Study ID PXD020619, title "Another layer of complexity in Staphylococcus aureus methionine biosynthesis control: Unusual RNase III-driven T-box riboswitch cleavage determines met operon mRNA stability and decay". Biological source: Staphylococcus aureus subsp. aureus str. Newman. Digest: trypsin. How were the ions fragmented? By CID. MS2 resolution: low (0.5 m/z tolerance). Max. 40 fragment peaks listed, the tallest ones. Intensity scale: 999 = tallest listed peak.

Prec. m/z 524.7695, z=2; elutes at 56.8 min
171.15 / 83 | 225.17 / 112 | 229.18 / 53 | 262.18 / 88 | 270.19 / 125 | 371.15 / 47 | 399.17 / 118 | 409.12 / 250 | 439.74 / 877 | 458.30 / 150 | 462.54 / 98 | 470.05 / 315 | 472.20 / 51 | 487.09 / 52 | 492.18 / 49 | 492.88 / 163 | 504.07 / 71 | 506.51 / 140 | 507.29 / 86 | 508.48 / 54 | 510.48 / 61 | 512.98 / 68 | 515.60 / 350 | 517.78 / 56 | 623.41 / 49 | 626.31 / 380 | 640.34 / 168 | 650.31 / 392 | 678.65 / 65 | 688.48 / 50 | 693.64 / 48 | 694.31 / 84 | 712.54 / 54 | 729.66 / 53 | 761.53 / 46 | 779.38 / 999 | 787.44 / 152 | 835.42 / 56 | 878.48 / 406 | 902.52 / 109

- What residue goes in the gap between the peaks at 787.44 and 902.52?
  It works out to 115.08, which fits aspartate (D) (residue mass 115.03).

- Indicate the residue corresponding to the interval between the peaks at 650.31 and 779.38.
  A difference of 129.07 is observed; it matches glutamate (E), residue mass 129.04.

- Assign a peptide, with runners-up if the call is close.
  GLVEQLM[Oxidation]DK (99%)

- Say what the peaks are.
  171.15 b2, 262.18 y2, 270.19 b3, 399.17 b4, 409.12 y3, 439.74 y7^2, 515.60 precursor-H2O^2, 623.41 b6-NH3, 640.34 b6, 650.31 y5, 779.38 y6, 787.44 b7, 878.48 y7, 902.52 b8